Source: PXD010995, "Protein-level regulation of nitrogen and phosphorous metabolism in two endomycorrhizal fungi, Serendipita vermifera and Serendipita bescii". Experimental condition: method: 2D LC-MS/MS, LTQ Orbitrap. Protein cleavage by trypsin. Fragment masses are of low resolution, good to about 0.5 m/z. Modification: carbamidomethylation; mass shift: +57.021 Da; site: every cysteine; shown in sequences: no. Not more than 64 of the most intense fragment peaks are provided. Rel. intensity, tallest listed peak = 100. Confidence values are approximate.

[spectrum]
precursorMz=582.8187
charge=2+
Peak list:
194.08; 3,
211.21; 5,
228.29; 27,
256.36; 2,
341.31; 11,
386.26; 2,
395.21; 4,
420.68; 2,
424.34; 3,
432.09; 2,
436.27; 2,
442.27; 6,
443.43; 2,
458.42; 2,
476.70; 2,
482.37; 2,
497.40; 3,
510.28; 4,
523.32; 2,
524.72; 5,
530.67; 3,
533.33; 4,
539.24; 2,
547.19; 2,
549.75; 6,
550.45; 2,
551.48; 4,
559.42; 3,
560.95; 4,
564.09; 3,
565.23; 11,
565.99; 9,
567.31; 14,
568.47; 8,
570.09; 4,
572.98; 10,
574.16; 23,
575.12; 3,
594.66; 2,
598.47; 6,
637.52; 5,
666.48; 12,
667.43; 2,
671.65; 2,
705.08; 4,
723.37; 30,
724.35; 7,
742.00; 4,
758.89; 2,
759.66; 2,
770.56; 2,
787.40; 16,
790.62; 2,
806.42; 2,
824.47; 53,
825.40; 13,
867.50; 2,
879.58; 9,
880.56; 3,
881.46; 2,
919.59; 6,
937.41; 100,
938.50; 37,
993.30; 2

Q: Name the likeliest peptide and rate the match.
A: VQITGVGDFTK
Assignment confidence: high

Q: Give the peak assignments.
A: y3 at 395.21, y4 at 510.28, y5 at 567.31, y6 at 666.48, y7 at 723.37, y8 at 824.47, y9 at 937.41, y10 2+ at 533.33, b2 at 228.29, b3 at 341.31, b4 at 442.27, b6 at 598.47, b8 at 770.56, y8-H2O at 806.42, y9-H2O at 919.59, b2-NH3 at 211.21, b4-H2O at 424.34, b5-NH3 at 482.37, p-H2O 2+ at 574.16, b4 13C at 443.43, y6 13C at 667.43, y7 13C at 724.35, y8 13C at 825.40, y9 13C at 938.50

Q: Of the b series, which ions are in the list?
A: b2, b3, b4, b6 and b8.